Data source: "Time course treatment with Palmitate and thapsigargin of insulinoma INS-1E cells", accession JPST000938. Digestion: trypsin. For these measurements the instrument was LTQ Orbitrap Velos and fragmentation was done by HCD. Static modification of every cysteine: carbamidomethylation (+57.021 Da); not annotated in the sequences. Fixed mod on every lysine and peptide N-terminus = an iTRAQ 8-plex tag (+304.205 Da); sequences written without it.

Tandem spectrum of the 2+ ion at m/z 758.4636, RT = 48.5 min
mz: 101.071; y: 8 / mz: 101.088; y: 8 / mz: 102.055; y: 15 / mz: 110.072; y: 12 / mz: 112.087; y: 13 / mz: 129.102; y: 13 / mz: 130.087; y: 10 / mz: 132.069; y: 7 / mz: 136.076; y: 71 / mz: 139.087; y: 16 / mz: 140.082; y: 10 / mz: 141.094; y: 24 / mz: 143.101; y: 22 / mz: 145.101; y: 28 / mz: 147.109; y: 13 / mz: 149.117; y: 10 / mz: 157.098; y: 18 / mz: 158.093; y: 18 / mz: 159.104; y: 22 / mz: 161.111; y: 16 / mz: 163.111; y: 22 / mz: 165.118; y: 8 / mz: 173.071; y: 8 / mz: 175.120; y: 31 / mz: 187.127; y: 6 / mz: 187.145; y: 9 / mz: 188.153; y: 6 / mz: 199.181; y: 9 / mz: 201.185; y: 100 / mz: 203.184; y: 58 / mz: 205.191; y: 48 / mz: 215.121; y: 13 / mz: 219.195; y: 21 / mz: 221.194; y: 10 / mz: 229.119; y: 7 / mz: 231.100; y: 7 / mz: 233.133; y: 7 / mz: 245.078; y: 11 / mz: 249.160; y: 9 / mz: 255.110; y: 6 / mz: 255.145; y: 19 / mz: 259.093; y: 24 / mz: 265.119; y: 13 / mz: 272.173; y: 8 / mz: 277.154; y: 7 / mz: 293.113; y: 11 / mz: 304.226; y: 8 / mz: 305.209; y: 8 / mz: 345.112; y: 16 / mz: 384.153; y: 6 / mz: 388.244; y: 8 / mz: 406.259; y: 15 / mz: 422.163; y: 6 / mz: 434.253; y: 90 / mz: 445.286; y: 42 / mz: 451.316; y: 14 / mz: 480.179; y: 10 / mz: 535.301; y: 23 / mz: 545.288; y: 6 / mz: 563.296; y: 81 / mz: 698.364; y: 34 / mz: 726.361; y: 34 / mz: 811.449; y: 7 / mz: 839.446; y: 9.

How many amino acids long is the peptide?
The peptide has 7 residues.

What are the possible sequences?
  EEYLLLK (confidence 98%)

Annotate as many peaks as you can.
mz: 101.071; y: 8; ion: none / mz: 101.088; y: 8; ion: none / mz: 102.055; y: 15; ion: Imm-E / mz: 110.072; y: 12; ion: none / mz: 112.087; y: 13; ion: none / mz: 129.102; y: 13; ion: none / mz: 130.087; y: 10; ion: none / mz: 132.069; y: 7; ion: none / mz: 136.076; y: 71; ion: Imm-Y / mz: 139.087; y: 16; ion: none / mz: 140.082; y: 10; ion: none / mz: 141.094; y: 24; ion: none / mz: 143.101; y: 22; ion: none / mz: 145.101; y: 28; ion: none / mz: 147.109; y: 13; ion: none / mz: 149.117; y: 10; ion: none / mz: 157.098; y: 18; ion: none / mz: 158.093; y: 18; ion: none / mz: 159.104; y: 22; ion: none / mz: 161.111; y: 16; ion: none / mz: 163.111; y: 22; ion: none / mz: 165.118; y: 8; ion: none / mz: 173.071; y: 8; ion: none / mz: 175.120; y: 31; ion: none / mz: 187.127; y: 6; ion: none / mz: 187.145; y: 9; ion: none / mz: 188.153; y: 6; ion: none / mz: 199.181; y: 9; ion: none / mz: 201.185; y: 100; ion: none / mz: 203.184; y: 58; ion: none / mz: 205.191; y: 48; ion: none / mz: 215.121; y: 13; ion: none / mz: 219.195; y: 21; ion: none / mz: 221.194; y: 10; ion: none / mz: 229.119; y: 7; ion: none / mz: 231.100; y: 7; ion: none / mz: 233.133; y: 7; ion: none / mz: 245.078; y: 11; ion: none / mz: 249.160; y: 9; ion: none / mz: 255.110; y: 6; ion: none / mz: 255.145; y: 19; ion: none / mz: 259.093; y: 24; ion: none / mz: 265.119; y: 13; ion: none / mz: 272.173; y: 8; ion: none / mz: 277.154; y: 7; ion: none / mz: 293.113; y: 11; ion: none / mz: 304.226; y: 8; ion: none / mz: 305.209; y: 8; ion: cleaved tag / mz: 345.112; y: 16; ion: none / mz: 384.153; y: 6; ion: none / mz: 388.244; y: 8; ion: none / mz: 406.259; y: 15; ion: a1 / mz: 422.163; y: 6; ion: none / mz: 434.253; y: 90; ion: b1 / mz: 445.286; y: 42; ion: none / mz: 451.316; y: 14; ion: y1 / mz: 480.179; y: 10; ion: none / mz: 535.301; y: 23; ion: a2 / mz: 545.288; y: 6; ion: b2-H2O / mz: 563.296; y: 81; ion: b2 / mz: 698.364; y: 34; ion: a3 / mz: 726.361; y: 34; ion: b3 / mz: 811.449; y: 7; ion: a4 / mz: 839.446; y: 9; ion: b4.

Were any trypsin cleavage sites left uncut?
None.